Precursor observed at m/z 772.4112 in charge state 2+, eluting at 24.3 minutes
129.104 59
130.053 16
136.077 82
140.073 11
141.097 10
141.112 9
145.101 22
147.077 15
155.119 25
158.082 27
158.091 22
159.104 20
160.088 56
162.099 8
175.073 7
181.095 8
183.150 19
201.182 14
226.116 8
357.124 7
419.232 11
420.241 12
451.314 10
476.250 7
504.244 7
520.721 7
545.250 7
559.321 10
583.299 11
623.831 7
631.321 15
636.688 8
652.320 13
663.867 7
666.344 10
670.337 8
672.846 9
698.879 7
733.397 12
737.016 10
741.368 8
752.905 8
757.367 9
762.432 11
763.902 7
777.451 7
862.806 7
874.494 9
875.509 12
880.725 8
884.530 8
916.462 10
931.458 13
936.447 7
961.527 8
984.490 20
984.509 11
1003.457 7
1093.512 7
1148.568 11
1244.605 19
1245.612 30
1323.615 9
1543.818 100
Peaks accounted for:
mz,ion
451.314,y1+ +K(itraq8)
777.451,y3+ +YY
874.494,y4+ +P
961.527,y5+ +S
420.241,b1+ +(itraq8)-D
583.299,b2+ +Y
670.337,b3+ +S
1093.512,b6+ +PYY
652.320,b3-H2O+
763.902,parent-NH3++
1543.818,parent+
136.077,Imm-Y
Ranking:
#1 (itraq8)-DYSPYYK(itraq8) [0.98]
Modifications: an iTRAQ 8-plex tag on the N-terminus and an iTRAQ 8-plex tag on K7
Chemical formula: C59[13C]14H106N14[15N]2O20
Calculated mass: 1542.8180 Da
Backbone bonds with an ion: 5 of 6
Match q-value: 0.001
Stretches of unproven order: none

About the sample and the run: The sample was obtained from Mus musculus. The sample: genotype: wild type; material: skeletal muscle; extract: bead-bound proteins from SOD1 pull-down. For digestion, trypsin was used. The instrument in this experiment was 5800 TOF/TOF.